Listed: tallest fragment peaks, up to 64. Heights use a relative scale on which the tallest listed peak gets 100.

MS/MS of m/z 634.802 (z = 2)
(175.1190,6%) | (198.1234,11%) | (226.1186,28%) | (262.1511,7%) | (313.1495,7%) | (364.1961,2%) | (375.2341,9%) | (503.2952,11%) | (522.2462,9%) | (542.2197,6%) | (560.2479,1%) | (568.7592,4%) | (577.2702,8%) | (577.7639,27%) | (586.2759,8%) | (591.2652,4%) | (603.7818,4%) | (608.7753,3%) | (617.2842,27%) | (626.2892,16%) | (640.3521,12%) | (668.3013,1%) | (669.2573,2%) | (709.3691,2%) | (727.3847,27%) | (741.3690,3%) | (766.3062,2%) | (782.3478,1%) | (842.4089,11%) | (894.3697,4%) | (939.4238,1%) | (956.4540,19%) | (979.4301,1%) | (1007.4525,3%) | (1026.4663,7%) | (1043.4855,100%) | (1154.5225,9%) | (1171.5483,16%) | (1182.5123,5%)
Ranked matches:
1. PQSNDSHQLSR (99%)
PTMs: none
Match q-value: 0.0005
Neutral mass: 1267.589 Da
Order taken from the database: none
Annotated peaks: 175.1190 (y1), 262.1511 (y2), 375.2341 (y3), 503.2952 (y4), 640.3521 (y5), 727.3847 (y6), 364.1961 (y6++), 842.4089 (y7), 956.4540 (y8), 1043.4855 (y9), 522.2462 (y9++), 1171.5483 (y10), 586.2759 (y10++), 226.1186 (b2), 313.1495 (b3), 542.2197 (b5), 766.3062 (b7), 894.3697 (b8), 1007.4525 (b9), 709.3691 (y6-H2O), 939.4238 (y8-NH3), 1026.4663 (y9-NH3), 1154.5225 (y10-NH3), 577.2702 (y10-H2O++), 577.7639 (y10-NH3++), 198.1234 (a2), 626.2892 (p-NH3++)

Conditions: Sample origin: Arabidopsis thaliana. enzyme=trypsin.